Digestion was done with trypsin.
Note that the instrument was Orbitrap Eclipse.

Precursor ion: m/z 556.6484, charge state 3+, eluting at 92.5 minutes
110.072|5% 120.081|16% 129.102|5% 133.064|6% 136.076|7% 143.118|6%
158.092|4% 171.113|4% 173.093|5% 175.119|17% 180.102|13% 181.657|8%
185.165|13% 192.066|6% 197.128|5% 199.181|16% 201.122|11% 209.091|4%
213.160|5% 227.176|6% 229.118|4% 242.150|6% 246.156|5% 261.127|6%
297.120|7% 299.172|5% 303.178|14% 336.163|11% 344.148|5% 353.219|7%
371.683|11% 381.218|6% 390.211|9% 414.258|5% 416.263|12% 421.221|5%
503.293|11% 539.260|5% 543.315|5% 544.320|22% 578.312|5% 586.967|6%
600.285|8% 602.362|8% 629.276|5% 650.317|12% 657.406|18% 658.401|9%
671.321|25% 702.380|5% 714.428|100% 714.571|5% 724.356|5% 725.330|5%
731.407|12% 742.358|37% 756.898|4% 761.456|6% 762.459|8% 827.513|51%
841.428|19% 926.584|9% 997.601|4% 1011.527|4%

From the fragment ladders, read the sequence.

The precursor ion at m/z 556.6484 carries charge 3+, so its neutral mass is 1666.923 Da.

Reading the y ions from the C-terminus, with water plus a proton (19.018) as the start:
y1 175.119: +156.101 = R
y2 246.156: +71.037 = A
y3 303.178: +57.022 = G
y4 416.263: +113.085 = L/I
y5 544.320: +128.057 = Q
y6 657.406: +113.086 = L/I
y7 714.428: +57.022 = G
y8 827.513: +113.085 = L/I
y9 926.584: +99.071 = V
y10 997.601: +71.017 = A
Remainder from the last y ion to MH+: 670.33 = an unresolved gap

We read the b series from the N-terminus, starting from a proton (1.007):
b2 261.127: +260.120 = tentatively L/I + M(+15.99), or P + Y, order unknown
b? 600.285: +339.158 = an unresolved gap
b? 671.321: +71.036 = A
b? 742.358: +71.037 = A
b? 841.428: +99.070 = V
b? 1011.527: +170.099 = tentatively A + V, or G + L/I, order unknown

That gives [260.120][339.158]AAVLGLQLGAR; these steps do not settle the rest. L is written for L/I.

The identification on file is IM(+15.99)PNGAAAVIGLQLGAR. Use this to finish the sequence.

260.120 Da is IM(+15.99), whose residues add up to 260.119.
339.158 Da is PNGA, whose residues add up to 339.154.
The whole peptide comes to 1666.919 Da, against 1666.923 measured.

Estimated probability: 99%
Annotation: int AV-CO 143.12, y1-NH3 158.09, int AV 171.11, y1 175.12, int VI-CO 185.17, b2-CH4SO 197.13, int VI 213.16, int LQ 242.15, y2 246.16, b2 261.13, int GLQ 299.17, y3 303.18, y8^2+ 414.26, y4 416.26, y5 544.32, b6 600.29, y6 657.41, b7 671.32, y7 714.43, b8-H2O 724.36, b8-NH3 725.33, b8 742.36, y8 827.51, b9 841.43, y9 926.58, y10 997.60, b11 1011.53